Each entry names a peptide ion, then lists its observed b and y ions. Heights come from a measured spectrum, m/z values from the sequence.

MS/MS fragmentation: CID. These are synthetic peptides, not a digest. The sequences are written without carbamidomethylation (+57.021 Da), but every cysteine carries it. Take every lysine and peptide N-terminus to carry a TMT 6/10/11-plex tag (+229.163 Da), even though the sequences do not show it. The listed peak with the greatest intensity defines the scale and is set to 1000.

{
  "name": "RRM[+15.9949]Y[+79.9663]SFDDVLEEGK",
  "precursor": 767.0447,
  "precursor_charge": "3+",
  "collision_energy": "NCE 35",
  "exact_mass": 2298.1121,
  "peakList": [[345.208, 90, "b3++"], [376.276, 220, "y1"], [386.271, 10, "b1"], [402.737, 20, "y5++"], [433.297, 330, "y2"], [509.785, 10, "y7++"], [510.238, 20, "b5++"], [542.372, 30, "b2"], [562.340, 350, "y3"], [567.298, 10, "y8++"], [583.773, 30, "b6++"], [641.286, 750, "b7++"], [684.348, 40, "y10++"], [689.408, 160, "b3"], [691.382, 450, "y4"], [698.800, 1000, "b8++"], [748.334, 460, "b9++"], [804.466, 430, "y5"], [805.863, 270, "y11++"], [869.397, 350, "b11++"], [903.535, 600, "y6"], [932.438, 20, "b4"], [933.918, 370, "b12++"], [957.431, 50, "y13++"], [962.429, 100, "b13++"], [1018.562, 320, "y7"], [1019.470, 170, "b5"], [1133.589, 30, "y8"], [1280.657, 30, "y9"]]
}

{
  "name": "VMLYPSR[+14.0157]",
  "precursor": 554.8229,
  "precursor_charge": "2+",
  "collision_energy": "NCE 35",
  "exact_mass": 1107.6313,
  "peakList": [[189.135, 170, "y1"], [325.187, 10, "y5++"], [329.239, 380, "b1"], [373.219, 130, "y3"], [390.707, 10, "y6++"], [460.279, 290, "b2"], [536.283, 210, "y4"], [573.363, 500, "b3"], [649.367, 220, "y5"], [736.427, 1000, "b4"], [780.407, 970, "y6"], [833.479, 30, "b5"], [920.511, 390, "b6"]]
}

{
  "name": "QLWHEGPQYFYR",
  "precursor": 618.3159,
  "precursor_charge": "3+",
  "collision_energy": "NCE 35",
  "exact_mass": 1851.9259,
  "peakList": [[324.661, 30, "y4++"], [338.182, 80, "y2"], [358.229, 120, "b1"], [388.690, 20, "y5++"], [397.729, 580, "b4++"], [437.216, 160, "y6++"], [462.250, 940, "b5++"], [465.727, 20, "y7++"], [471.313, 290, "b2"], [485.251, 190, "y3"], [490.761, 370, "b6++"], [530.248, 50, "y8++"], [539.288, 60, "b7++"], [598.778, 320, "y9++"], [603.317, 160, "b8++"], [648.314, 240, "y4"], [657.392, 570, "b3"], [684.849, 130, "b9++"], [691.817, 20, "y10++"], [748.359, 30, "y11++"], [758.383, 140, "b10++"], [776.373, 60, "y5"], [794.451, 290, "b4"], [839.914, 70, "b11++"], [873.425, 400, "y6"], [923.494, 50, "b5"], [930.447, 1000, "y7"], [980.515, 60, "b6"], [1059.489, 410, "y8"], [1196.548, 30, "y9"]]
}

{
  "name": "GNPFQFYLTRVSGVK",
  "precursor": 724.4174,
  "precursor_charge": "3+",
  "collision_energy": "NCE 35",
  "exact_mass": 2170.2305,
  "peakList": [[287.192, 77, "b1"], [376.276, 323, "y1"], [401.235, 323, "b2"], [437.787, 31, "y6++"], [475.344, 62, "y2"], [488.311, 46, "y7++"], [498.287, 31, "b3"], [532.366, 200, "y3"], [544.853, 62, "y8++"], [619.398, 492, "y4"], [626.385, 92, "y9++"], [645.356, 123, "b4"], [699.919, 138, "y10++"], [727.393, 46, "b10++"], [763.948, 138, "y11++"], [773.414, 308, "b5"], [776.927, 62, "b11++"], [820.443, 62, "b12++"], [837.482, 92, "y12++"], [848.954, 169, "b13++"], [874.567, 31, "y6"], [886.009, 1000, "y13++"], [898.488, 277, "b14++"], [920.483, 231, "b6"], [943.030, 215, "y14++"], [975.615, 46, "y7"], [1083.546, 185, "b7"], [1088.699, 31, "y8"], [1196.630, 77, "b8"], [1251.762, 31, "y9"], [1297.678, 31, "b9"], [1398.831, 31, "y10"], [1639.879, 15, "b12"]]
}

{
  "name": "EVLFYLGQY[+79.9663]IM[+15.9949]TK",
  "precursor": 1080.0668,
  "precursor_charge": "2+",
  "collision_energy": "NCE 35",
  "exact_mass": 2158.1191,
  "peakList": [[359.213, 170, "b1"], [376.276, 170, "y1"], [458.281, 320, "b2"], [477.323, 110, "y2"], [571.365, 490, "b3"], [624.359, 90, "y3"], [718.434, 590, "b4"], [721.354, 20, "y9++"], [737.443, 70, "y4"], [851.430, 20, "y11++"], [881.497, 690, "b5"], [900.964, 30, "y12++"], [980.473, 120, "y5"], [994.581, 1000, "b6"], [1051.603, 280, "b7"], [1108.531, 20, "y6"], [1165.553, 690, "y7"], [1179.661, 150, "b8"], [1278.637, 340, "y8"], [1422.691, 110, "b9"], [1441.700, 330, "y9"], [1535.775, 120, "b10"], [1588.768, 230, "y10"], [1682.810, 40, "b11"], [1701.852, 200, "y11"], [1783.858, 40, "b12"], [1800.921, 50, "y12"]]
}

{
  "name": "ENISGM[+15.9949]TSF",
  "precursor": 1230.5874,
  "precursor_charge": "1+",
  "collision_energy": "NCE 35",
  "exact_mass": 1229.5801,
  "peakList": [[359.213, 90, "b1"], [473.256, 490, "b2"], [558.223, 480, "y5"], [586.340, 1000, "b3"], [645.255, 120, "y6"], [673.372, 830, "b4"], [730.393, 610, "b5"], [758.339, 20, "y7"], [872.382, 120, "y8"], [877.429, 680, "b6"], [978.476, 720, "b7"], [1065.508, 900, "b8"]]
}

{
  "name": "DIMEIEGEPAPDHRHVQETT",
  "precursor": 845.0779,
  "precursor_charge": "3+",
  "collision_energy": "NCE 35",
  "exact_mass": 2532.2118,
  "peakList": [[345.197, 110, "b1"], [435.725, 80, "y7++"], [458.281, 50, "b2"], [478.214, 40, "y4"], [504.254, 170, "y8++"], [577.283, 20, "y5"], [589.322, 100, "b3"], [610.294, 360, "y10++"], [645.813, 20, "y11++"], [694.339, 970, "y12++"], [714.342, 110, "y6"], [718.364, 460, "b4"], [758.861, 30, "y13++"], [787.371, 320, "y14++"], [831.448, 260, "b5"], [832.395, 140, "b13++"], [851.893, 30, "y15++"], [870.443, 130, "y7"], [908.435, 90, "y16++"], [910.446, 280, "b14++"], [960.491, 370, "b6"], [978.975, 250, "b15++"], [1007.502, 220, "y8"], [1017.512, 140, "b7"], [1028.510, 330, "b16++"], [1038.476, 80, "y18++"], [1092.539, 60, "b17++"], [1095.018, 60, "y19++"], [1122.529, 40, "y9"], [1146.555, 1000, "b8"], [1157.060, 40, "b18++"], [1219.581, 240, "y10"], [1243.608, 20, "b9"], [1290.619, 30, "y11"], [1314.645, 150, "b10"], [1387.671, 190, "y12"], [1526.725, 150, "b12"], [1573.735, 20, "y14"]]
}

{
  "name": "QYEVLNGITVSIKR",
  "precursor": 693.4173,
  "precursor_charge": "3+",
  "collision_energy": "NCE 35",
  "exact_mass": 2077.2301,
  "peakList": [[358.229, 259, "b1"], [416.284, 37, "y5++"], [466.808, 148, "y6++"], [521.292, 111, "b2"], [523.350, 74, "y7++"], [532.377, 37, "y2"], [551.861, 74, "y8++"], [608.882, 185, "y9++"], [645.461, 74, "y3"], [650.335, 444, "b3"], [665.424, 444, "y10++"], [714.959, 593, "y11++"], [732.493, 148, "y4"], [749.403, 296, "b4"], [779.480, 185, "y12++"], [831.561, 148, "y5"], [861.012, 1000, "y13++"], [862.487, 259, "b5"], [932.609, 296, "y6"], [952.567, 481, "b13++"], [976.530, 111, "b6"], [1033.552, 222, "b7"], [1045.693, 111, "y7"], [1102.715, 74, "y8"], [1146.636, 74, "b8"], [1216.757, 74, "y9"], [1329.842, 37, "y10"]]
}

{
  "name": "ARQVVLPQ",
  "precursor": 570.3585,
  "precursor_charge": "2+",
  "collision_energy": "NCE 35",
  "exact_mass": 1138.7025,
  "peakList": [[244.129, 580, "y2"], [342.721, 50, "b4++"], [357.213, 90, "y3"], [392.256, 180, "b5++"], [448.798, 600, "b6++"], [456.282, 30, "y4"], [457.308, 50, "b2"], [497.324, 360, "b7++"], [555.350, 60, "y5"], [684.435, 50, "b4"], [783.504, 240, "b5"], [839.510, 20, "y7"], [896.588, 1000, "b6"]]
}